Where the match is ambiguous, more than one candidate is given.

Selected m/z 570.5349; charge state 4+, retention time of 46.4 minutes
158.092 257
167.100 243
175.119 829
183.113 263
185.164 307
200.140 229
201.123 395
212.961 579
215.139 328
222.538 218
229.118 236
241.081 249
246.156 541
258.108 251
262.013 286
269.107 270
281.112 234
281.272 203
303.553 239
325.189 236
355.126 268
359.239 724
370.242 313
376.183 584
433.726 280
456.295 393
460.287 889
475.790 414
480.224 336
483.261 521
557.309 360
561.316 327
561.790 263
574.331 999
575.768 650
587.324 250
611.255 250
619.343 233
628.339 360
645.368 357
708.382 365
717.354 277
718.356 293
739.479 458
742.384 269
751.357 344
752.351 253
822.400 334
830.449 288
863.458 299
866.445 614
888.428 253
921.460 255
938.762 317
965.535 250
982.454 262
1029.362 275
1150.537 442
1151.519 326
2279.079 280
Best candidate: IDNQC[Propionamide]PSHLAIQENANTLAR
Certainty: 0.90
Could also be: nothing close
Modifications: propionamide on C5; Molecular formula: C94H155N31O33S; Theoretical neutral mass: 2278.1124 Da; Mass error: -0.8 ppm; Matched intensity: 35%; Bonds covered: 8 of 19; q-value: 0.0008; Protein: Fructose-bisphosphate aldolase B (ALDOB, Q3T0S5); Taxon: Bos taurus
Peak assignments:
158.092 257 y1-NH3
167.100 243 unassigned
175.119 829 y1
183.113 263 unassigned
185.164 307 unassigned
200.140 229 unassigned
201.123 395 a2
212.961 579 unassigned
215.139 328 unassigned
222.538 218 unassigned
229.118 236 b2
241.081 249 unassigned
246.156 541 y2
258.108 251 unassigned
262.013 286 unassigned
269.107 270 unassigned
281.112 234 unassigned
281.272 203 unassigned
303.553 239 unassigned
325.189 236 unassigned
355.126 268 unassigned
359.239 724 y3
370.242 313 unassigned
376.183 584 unassigned
433.726 280 unassigned
456.295 393 unassigned
460.287 889 y4
475.790 414 unassigned
480.224 336 unassigned
483.261 521 unassigned
557.309 360 y5-NH3
561.316 327 unassigned
561.790 263 unassigned
574.331 999 y5
575.768 650 b10++
587.324 250 unassigned
611.255 250 unassigned
619.343 233 unassigned
628.339 360 y6-NH3
645.368 357 y6
708.382 365 unassigned
717.354 277 unassigned
718.356 293 unassigned
739.479 458 unassigned
742.384 269 y7-NH3
751.357 344 unassigned
752.351 253 b13-NH3++
822.400 334 unassigned
830.449 288 unassigned
863.458 299 unassigned
866.445 614 unassigned
888.428 253 unassigned
921.460 255 unassigned
938.762 317 unassigned
965.535 250 unassigned
982.454 262 unassigned
1029.362 275 unassigned
1150.537 442 b10
1151.519 326 unassigned
2279.079 280 unassigned

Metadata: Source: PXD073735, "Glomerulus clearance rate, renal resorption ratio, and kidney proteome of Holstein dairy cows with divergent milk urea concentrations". The sample was taken from Bos taurus. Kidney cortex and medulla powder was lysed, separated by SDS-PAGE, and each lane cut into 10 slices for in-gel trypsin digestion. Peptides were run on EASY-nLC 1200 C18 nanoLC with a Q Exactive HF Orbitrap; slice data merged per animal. Sample details: strain: German Holstein; material: kidney cortex and medulla; medium: total mixed ration, 15% crude protein. Enzyme: trypsin. Mass spectrometer: Q Exactive HF.